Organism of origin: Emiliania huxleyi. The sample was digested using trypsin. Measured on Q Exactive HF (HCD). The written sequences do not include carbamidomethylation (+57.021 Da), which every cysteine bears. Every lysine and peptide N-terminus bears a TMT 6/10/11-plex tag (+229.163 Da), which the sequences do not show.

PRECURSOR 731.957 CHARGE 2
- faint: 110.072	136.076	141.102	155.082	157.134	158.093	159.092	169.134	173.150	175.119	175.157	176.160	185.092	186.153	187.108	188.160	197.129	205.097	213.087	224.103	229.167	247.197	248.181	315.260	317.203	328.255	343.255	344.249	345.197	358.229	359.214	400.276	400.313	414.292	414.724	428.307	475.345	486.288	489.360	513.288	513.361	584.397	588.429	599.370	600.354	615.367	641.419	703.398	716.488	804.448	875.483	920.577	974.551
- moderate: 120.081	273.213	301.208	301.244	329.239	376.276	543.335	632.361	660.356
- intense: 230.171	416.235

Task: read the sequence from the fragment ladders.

The precursor ion (m/z 731.957, charge 2+) has a neutral mass of 1461.899 Da.

Series: y; read from: C-terminus; start: water plus a proton (19.018):
y1 376.276: +357.258 = K(+229.16)
y2 489.360: +113.084 = L/I
y3 588.429: +99.069 = V
y ion 716.488: +128.059 = maybe Q, or A + G; order not shown
y ion 920.577: +204.089 = maybe F + G; order not shown
From the last y ion to the whole peptide (MH+): 542.33 = a gap that this step does not resolve

The b series goes from the N-terminus, and its starting value is a proton (1.007):
b1 329.239: +328.232 = V with the terminal +229.16
b2 428.307: +99.068 = V
b3 543.335: +115.028 = D
b4 600.354: +57.019 = G
b6 804.448: +204.094 = maybe F + G; order not shown
b7 875.483: +71.035 = A
b8 974.551: +99.068 = V
Last b ion to whole peptide (MH+, less water): 470.35 = maybe K(+229.16) + L/I; order not shown

From b 600.354, y 716.488 and the neutral mass: 147.07 = F
From b 804.448, y 716.488 and the neutral mass: 57.02 = G

This spectrum was matched to VVDGFGAVLK, which has a computed mass of 1461.896 Da. The ladders do not distinguish L from I.

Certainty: very strong, 99%
Annotated peaks:
- 376.276: y1
- 489.360: y2
- 588.429: y3
- 716.488: y5
- 920.577: y7
- 329.239: b1
- 428.307: b2
- 543.335: b3
- 600.354: b4
- 804.448: b6
- 875.483: b7
- 974.551: b8
- 301.244: a1
- 400.313: a2
- 120.081: Imm-F
- 230.171: intact tag